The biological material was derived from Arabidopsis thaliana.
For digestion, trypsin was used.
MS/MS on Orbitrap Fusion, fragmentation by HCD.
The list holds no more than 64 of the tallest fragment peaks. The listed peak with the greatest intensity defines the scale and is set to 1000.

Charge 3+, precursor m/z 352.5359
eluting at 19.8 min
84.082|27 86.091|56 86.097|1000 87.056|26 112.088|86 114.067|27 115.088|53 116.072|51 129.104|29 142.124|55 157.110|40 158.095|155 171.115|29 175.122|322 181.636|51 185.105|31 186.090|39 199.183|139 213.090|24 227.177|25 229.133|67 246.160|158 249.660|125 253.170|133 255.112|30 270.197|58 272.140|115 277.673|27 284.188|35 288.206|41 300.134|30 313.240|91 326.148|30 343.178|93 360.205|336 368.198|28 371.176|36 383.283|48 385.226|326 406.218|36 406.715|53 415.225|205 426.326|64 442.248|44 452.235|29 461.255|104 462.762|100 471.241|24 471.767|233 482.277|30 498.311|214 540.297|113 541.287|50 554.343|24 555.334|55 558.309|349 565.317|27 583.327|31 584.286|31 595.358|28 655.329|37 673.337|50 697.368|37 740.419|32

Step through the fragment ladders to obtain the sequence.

The uncharged mass of the precursor at m/z 352.5359 (3+) is 1054.586 Da.

In the y series, reading runs from the C-terminus and begins at water plus a proton (19.018):
y1 175.122: +156.104 = R
y2 246.160: +71.038 = A
y3 360.205: +114.045 = N
y4 461.255: +101.050 = T
y5 558.309: +97.054 = P
y6 673.337: +115.028 = D
From the last y ion to the whole peptide (MH+): 382.26 = a gap of unknown composition

Reading from the N-terminal end, the b series starts at a proton (1.007):
b2 227.177: +226.170 = tentatively L/I + L/I
b3 383.283: +156.106 = R
b4 498.311: +115.028 = D

So far the sequence reads (226.170 Da)RDPTNAR, with masses in place of the unread parts.

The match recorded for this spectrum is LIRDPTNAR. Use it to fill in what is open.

LI weighs 226.168, for the gap of 226.170.
Calculated mass 1054.588 Da; observed 1054.586 Da.

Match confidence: very strong
Matched peaks: 86.097 = imm(L/I) | 558.309 = y5 | 360.205 = y3 | 385.226 = IRD internal | 175.122 = y1 | 471.767 = y8^2+ | 498.311 = b4 | 415.225 = y7^2+ | 246.160 = y2 | 158.095 = y1-17 | 199.183 = a2 | 249.660 = b4^2+ | 272.140 = RD internal | 540.297 = y5-18 | 461.255 = y4 | 462.762 = y8-18^2+ | 343.178 = y3-17 | 112.088 = imm(R-17) | 229.133 = y2-17 | 270.197 = IR internal | 406.715 = y7-17^2+ | 673.337 = y6 | 541.287 = y5-17 | 383.283 = b3 | 157.110 = y1-18 | 186.090 = NA internal | 655.329 = y6-18 | 406.218 = y7-18^2+ | 482.277 = IRDP internal | 87.056 = imm(N) | 227.177 = b2 | 213.090 = DP internal